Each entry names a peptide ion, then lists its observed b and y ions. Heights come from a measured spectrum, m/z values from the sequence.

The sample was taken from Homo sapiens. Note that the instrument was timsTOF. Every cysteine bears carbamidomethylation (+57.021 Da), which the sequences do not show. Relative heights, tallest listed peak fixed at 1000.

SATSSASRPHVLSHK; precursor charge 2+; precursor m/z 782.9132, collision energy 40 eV
284.1717|551 y2
484.2878|1000 y4
583.3562|469 y5
982.4701|959 b10
1081.5385|521 b11
1131.6382|398 y10
1194.6226|275 b12

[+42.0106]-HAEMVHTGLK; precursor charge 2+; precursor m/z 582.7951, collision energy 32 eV
251.1139|807 b2
317.2183|945 y3
380.1565|569 b3
418.2660|532 y4
610.2654|587 b5
654.3933|339 y6
747.3243|569 b6
785.4338|1000 y7
914.4764|908 y8
985.5135|376 y9
1018.4775|550 b9

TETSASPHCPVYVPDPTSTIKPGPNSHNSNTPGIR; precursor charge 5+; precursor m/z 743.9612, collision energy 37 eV
272.1661|1000 y5^2+
332.1452|515 b3
498.2545|743 y9^2+
543.3250|471 y5
647.3184|846 y12^2+
665.7903|551 b12^2+
675.8291|544 y13^2+
724.3555|676 y14^2+
744.3999|441 y7
788.4030|721 y15^2+
811.3581|846 b8
821.3643|647 b15^2+
858.4428|537 y8
895.4688|809 y17^2+
938.9849|765 y18^2+
989.5087|382 y19^2+
995.5017|588 y9
1038.0350|456 y20^2+
1095.5486|427 y21^2+
1144.0750|257 y22^2+
1193.6091|596 y23^2+
1275.1407|662 y24^2+
1293.6294|272 y12
1330.5732|537 b12
1429.6416|228 b13
1447.7036|456 y14

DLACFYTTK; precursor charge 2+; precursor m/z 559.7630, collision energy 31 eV
229.1183|143 b2
248.1605|166 y2
300.1554|138 b3
349.2082|322 y3
460.1860|85 b4
512.2715|182 y4
607.2545|56 b5
659.3399|473 y5
770.3178|87 b6
819.3705|574 y6
890.4077|1000 y7
1003.4918|82 y8

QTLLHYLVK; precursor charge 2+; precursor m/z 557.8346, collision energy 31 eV
343.1976|482 b3
359.2653|555 y3
522.3286|293 y4
593.3406|314 b5
659.3875|780 y5
756.4039|398 b6
772.4716|817 y6
869.4880|1000 b7
885.5557|220 y7
968.5564|230 b8
986.6033|220 y8

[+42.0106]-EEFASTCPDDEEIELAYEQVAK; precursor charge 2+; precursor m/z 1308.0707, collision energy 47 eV
218.1499|605 y2
301.1030|927 b2
445.2769|633 y4
448.1714|459 b3
519.2086|881 b4
574.3195|771 y5
606.2406|615 b5
707.2883|339 b6
737.3828|385 y6
808.4199|459 y7
867.3189|1000 b7
921.5040|303 y8
1050.5466|385 y9
1323.4681|312 b11

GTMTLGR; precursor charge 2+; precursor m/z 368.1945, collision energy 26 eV
232.1404|146 y2
290.1169|421 b3
345.2245|907 y3
446.2722|1000 y4
504.2487|296 b5

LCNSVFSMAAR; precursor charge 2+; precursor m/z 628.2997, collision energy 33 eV
246.1561|284 y2
274.1220|102 b2
317.1932|231 y3
388.1649|284 b3
448.2337|148 y4
475.1969|394 b4
535.2657|117 y5
574.2654|148 b5
682.3341|1000 y6
781.4025|515 y7
868.4346|337 y8
982.4775|697 y9
1142.5082|273 y10

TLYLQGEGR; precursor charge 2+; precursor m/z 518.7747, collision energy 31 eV
215.1390|207 b2
232.1404|122 y2
361.1830|329 y3
378.2024|303 b3
418.2045|296 y4
491.2864|141 b4
546.2631|477 y5
659.3471|197 y6
676.3665|812 b6
822.4105|1000 y7
935.4945|368 y8

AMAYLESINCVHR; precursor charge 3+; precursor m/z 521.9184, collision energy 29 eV
274.1220|269 b3
312.1779|338 y2
399.7056|256 y6^2+
411.2463|113 y3
437.1853|231 b4
443.2216|500 y7^2+
507.7429|352 y8^2+
550.2694|154 b5
564.2849|439 y9^2+
571.2769|137 y4
645.8166|333 y10^2+
679.3120|159 b6
681.3351|316 y11^2+
685.3198|1000 y5
798.4039|275 y6
879.4280|170 b8
885.4360|311 y7
1014.4785|137 y8
1127.5626|225 y9

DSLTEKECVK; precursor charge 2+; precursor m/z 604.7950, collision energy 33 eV
417.1980|1000 b4
535.2545|944 y4
663.3494|667 y5
792.3920|878 y6
893.4397|745 y7
1006.5237|645 y8
1062.4772|645 b9

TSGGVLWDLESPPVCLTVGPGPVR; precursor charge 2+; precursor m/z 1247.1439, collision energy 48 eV
515.2824|202 b6
525.3143|403 y5
582.3358|655 y6
681.4042|286 y7
782.4519|353 y8
816.3887|580 b8
929.4727|513 b9
1055.5667|1000 y10
1058.5153|344 b10
1145.5474|420 b11
1348.7406|454 y13
1435.7726|454 y14
1564.8152|521 y15